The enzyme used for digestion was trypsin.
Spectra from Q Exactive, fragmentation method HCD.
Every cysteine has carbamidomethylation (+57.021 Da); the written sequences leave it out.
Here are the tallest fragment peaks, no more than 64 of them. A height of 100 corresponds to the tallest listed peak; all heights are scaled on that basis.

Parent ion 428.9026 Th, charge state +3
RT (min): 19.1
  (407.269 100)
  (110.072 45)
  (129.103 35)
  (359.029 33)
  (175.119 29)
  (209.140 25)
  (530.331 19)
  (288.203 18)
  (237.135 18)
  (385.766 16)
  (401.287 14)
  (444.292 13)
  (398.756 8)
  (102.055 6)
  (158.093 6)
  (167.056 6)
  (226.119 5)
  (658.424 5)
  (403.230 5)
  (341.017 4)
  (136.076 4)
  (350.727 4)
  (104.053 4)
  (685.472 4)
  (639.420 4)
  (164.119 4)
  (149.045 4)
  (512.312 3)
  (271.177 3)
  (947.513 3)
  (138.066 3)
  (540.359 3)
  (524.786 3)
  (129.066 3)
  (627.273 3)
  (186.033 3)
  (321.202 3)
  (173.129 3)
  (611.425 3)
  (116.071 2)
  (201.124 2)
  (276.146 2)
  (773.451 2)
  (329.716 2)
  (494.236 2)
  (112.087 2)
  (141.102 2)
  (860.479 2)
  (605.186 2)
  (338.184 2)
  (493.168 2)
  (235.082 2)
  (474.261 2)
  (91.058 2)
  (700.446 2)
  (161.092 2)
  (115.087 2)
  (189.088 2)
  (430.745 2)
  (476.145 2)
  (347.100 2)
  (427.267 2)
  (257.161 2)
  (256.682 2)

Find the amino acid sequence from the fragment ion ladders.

Since the precursor at m/z 428.9026 has charge 3+, its neutral mass is 1283.686 Da.

Reading the y ions from the C-terminus, with water plus a proton (19.018) as the start:
y1 175.119: +156.101 = R
y2 288.203: +113.084 = L/I
y3 401.287: +113.084 = L/I
y4 530.331: +129.044 = E
y5 658.424: +128.093 = K
y6 773.451: +115.027 = D
y7 860.479: +87.028 = S
y8 947.513: +87.034 = S
What is left from the last y ion to MH+: 337.18 = a stretch that the mass alone does not identify

b series, reading in from the N-terminus, initial value a proton (1.007):
b2 237.135: +236.128 = a gap that fits H + V (order open)
b3 338.184: +101.049 = T
b 627.273: +289.089 = a gap that fits C(+57.02) + E (order open)

From these steps alone: <236.128>TSSDKELLR. L = Leu or Ile.

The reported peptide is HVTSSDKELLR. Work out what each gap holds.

HV accounts for the 236.128 gap (calc. 236.127).
The peptide's calculated mass is 1283.683 Da.

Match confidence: 99%
Fragment annotation: 102.055 is immonium E; 110.072 is immonium H; 112.087 is immonium R-17; 158.093 is y(1)-17; 161.092 is internal TS-28; 173.129 is internal VT-28; 175.119 is y(1); 189.088 is internal TS; 201.124 is internal VT; 209.140 is a(2); 237.135 is b(2); 271.177 is y(2)-17; 288.203 is y(2); 321.202 is y(5)-17^2; 329.716 is y(5)^2; 338.184 is b(3); 401.287 is y(3); 430.745 is y(7)^2; 474.261 is y(8)^2; 494.236 is b(5)-18; 512.312 is y(4)-18; 524.786 is y(9)^2; 530.331 is y(4); 627.273 is b(6); 658.424 is y(5); 773.451 is y(6); 860.479 is y(7); 947.513 is y(8)